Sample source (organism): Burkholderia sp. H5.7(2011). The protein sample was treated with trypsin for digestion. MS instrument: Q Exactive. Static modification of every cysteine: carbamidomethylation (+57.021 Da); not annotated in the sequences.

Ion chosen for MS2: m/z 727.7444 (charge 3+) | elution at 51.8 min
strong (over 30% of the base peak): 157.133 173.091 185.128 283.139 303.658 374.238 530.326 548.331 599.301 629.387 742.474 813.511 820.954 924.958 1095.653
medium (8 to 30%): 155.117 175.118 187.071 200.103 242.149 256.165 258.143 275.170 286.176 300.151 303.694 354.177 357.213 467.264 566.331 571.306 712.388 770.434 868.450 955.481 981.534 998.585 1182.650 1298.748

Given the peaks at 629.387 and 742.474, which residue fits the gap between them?
Observed 113.087, residue mass 113.084, matched to leucine or isoleucine (L/I).

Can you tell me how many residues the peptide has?
22 amino acid residues.

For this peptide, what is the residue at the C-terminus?
Lysine, written K.

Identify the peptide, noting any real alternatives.
ALGEEVISSLSPGQALVGVVQK
Posterior probability: 99%

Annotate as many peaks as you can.
275.170 is y2 | 374.238 is y3 | 530.326 is y5 | 629.387 is y6 | 742.474 is y7 | 813.511 is y8 | 998.585 is y10 | 1095.653 is y11 | 548.331 is y11++ | 185.128 is b2 | 242.149 is b3 | 599.301 is b6 | 712.388 is b7 | 258.143 is y2-NH3 | 357.213 is y3-NH3 | 868.450 is b9-H2O | 981.534 is b10-H2O | 157.133 is a2 | 571.306 is a6 | 187.071 is internal-GE | 200.103 is internal-QA | 256.165 is internal-VGV | 283.139 is internal-PGQ | 354.177 is internal-PGQA | 566.331 is internal-PGQALV

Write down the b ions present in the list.
b2, b3, b6 and b7.